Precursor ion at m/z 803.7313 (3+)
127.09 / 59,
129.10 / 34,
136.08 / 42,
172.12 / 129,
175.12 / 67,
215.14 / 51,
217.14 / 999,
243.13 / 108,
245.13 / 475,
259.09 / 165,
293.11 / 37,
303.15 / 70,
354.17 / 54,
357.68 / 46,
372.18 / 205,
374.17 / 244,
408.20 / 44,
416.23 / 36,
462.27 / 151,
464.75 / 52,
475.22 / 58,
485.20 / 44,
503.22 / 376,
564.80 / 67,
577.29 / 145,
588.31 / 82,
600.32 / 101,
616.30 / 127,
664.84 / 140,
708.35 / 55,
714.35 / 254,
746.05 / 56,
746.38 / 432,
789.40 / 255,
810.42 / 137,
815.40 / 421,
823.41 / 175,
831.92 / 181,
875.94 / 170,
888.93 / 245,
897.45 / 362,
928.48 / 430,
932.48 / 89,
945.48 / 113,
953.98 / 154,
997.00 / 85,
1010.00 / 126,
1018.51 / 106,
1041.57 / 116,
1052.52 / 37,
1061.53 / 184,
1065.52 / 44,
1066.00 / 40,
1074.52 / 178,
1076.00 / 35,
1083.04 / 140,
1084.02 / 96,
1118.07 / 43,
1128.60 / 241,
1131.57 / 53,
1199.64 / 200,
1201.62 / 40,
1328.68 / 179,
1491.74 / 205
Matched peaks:
mz,ion
175.12,y1
462.27,y4
577.29,y5
714.35,y6
357.68,y6^2
815.40,y7
408.20,y7^2
928.48,y8
464.75,y8^2
1041.57,y9
1128.60,y10
564.80,y10^2
1199.64,y11
600.32,y11^2
1328.68,y12
664.84,y12^2
1491.74,y13
746.38,y13^2
831.92,y14^2
897.45,y15^2
953.98,y16^2
1018.51,y17^2
1083.04,y18^2
245.13,b2
374.17,b3
503.22,b4
616.30,b5
823.41,y14-NH3^2
888.93,y15-NH3^2
945.48,y16-NH3^2
1010.00,y17-NH3^2
1074.52,y18-NH3^2
485.20,b4-H2O
217.14,a2
475.22,a4
588.31,a5
215.14,internal-LT
243.13,internal-LE
259.09,internal-EE
293.11,internal-YE
303.15,internal-MK[+43.0058]
354.17,internal-LEE-H2O
372.18,internal-LEE
416.23,internal-IMK[+43.0058]
136.08,immonium Y
Best candidate: MLEEIMK[+43.0058]YEASILTHDSSIR
Est. probability: 0.90
Mods: carbamylation on K7
Molecular formula: C103H169N27O35S2
Theoretical neutral mass: 2408.1716 Da
Precursor error: +0.2 ppm
Explained intensity: 83%
Backbone bonds with an ion: 16 of 19
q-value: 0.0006
Source protein: Fibrinogen gamma chain (FGG, P02679)
Organism: Homo sapiens

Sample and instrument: The sample analysed here came from Homo sapiens. Sample details: material: colon biopsy tissue; clinical group: severe ulcerative colitis; treatment: none (no infliximab history). Digestion was done with trypsin. MS instrument: Orbitrap Exploris 480 | fragmentation: HCD.